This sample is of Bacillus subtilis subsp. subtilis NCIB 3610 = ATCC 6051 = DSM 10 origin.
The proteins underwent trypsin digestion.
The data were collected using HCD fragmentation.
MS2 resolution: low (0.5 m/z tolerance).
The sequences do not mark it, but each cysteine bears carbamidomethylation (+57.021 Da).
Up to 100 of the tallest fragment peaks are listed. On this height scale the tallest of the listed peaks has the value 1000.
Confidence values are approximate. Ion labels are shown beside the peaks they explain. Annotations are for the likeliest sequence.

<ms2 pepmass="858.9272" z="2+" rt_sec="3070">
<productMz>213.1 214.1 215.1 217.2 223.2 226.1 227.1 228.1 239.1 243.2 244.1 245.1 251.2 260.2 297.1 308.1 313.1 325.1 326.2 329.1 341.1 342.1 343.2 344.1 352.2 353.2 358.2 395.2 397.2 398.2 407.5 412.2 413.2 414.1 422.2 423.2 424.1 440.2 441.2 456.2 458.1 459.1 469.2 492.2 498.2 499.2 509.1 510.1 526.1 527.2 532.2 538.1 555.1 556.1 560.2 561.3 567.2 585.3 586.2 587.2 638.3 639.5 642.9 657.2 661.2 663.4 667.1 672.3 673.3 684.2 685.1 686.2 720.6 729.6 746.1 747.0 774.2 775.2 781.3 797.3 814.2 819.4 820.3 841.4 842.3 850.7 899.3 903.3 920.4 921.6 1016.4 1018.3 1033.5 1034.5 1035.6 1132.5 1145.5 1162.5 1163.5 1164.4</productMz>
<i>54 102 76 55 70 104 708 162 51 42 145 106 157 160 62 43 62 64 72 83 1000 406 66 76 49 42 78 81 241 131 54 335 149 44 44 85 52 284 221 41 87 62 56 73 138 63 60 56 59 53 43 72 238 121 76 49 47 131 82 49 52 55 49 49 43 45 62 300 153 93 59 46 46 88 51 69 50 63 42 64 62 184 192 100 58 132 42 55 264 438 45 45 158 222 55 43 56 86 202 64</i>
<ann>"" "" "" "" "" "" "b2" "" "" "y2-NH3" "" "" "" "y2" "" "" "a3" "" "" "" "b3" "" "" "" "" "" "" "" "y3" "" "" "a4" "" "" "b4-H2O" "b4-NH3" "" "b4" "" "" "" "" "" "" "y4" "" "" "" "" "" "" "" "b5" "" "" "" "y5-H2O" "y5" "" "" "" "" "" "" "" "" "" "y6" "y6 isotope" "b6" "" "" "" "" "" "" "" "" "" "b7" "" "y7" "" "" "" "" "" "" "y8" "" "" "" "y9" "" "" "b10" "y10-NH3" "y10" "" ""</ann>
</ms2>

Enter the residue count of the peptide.
Number of residues: 15.

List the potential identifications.
PENVDELTFSSTHLK
ID confidence: high

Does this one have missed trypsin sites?
No.

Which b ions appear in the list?
b2, b3, b4, b5, b6, b7 and b10.

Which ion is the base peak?
That peak, m/z 341.1, is b3: the first 3 residues (PEN), charge 1+.